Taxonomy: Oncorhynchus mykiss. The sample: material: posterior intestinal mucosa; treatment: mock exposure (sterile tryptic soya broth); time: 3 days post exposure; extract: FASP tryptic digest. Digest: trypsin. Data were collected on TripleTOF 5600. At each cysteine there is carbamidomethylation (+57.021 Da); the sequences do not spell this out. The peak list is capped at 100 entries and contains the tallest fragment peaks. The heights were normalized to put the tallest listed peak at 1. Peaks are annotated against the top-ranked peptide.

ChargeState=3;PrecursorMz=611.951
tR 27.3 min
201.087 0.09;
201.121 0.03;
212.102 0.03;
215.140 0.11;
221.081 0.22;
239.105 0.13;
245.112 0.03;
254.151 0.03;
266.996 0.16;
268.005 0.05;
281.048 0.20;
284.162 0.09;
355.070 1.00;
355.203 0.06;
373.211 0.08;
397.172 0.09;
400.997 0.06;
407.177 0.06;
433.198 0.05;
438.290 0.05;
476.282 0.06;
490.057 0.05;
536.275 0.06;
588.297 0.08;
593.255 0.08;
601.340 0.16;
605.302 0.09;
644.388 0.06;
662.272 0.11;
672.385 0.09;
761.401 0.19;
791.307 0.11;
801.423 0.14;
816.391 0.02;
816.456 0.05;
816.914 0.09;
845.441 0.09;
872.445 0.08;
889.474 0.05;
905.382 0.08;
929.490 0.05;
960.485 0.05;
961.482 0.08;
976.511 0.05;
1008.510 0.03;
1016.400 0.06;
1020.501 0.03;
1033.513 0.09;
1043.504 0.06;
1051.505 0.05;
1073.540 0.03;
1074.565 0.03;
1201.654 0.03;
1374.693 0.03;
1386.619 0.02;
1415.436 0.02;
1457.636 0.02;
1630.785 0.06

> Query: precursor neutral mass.
Computed: 1832.831 Da. Method: (m/z − 1.00728) × 3.

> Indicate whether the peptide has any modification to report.
Modifications to report: none.

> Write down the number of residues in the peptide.
It has 15 residues.

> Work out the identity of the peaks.
y(3) 433.20
y(5) 662.27
y(6) 791.31
b(4) 438.29
b(5) 601.34
b(6) 672.39
b(7) 801.42
b(8) 929.49
y(8)-17 1016.40
a(6) 644.39

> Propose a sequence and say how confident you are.
RPLAYAEQNENDEER
P(correct): 0.99

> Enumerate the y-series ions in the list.
y3, y5 and y6.

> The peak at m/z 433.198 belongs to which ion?
The signal at m/z 433.198 is annotated y(3): the last 3 residues (EER), charge 1+.

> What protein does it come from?
Calpain small subunit 1-like (capn4, A0A060WNL8), residues 33 to 47.

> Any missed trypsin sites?
The peptide contains none.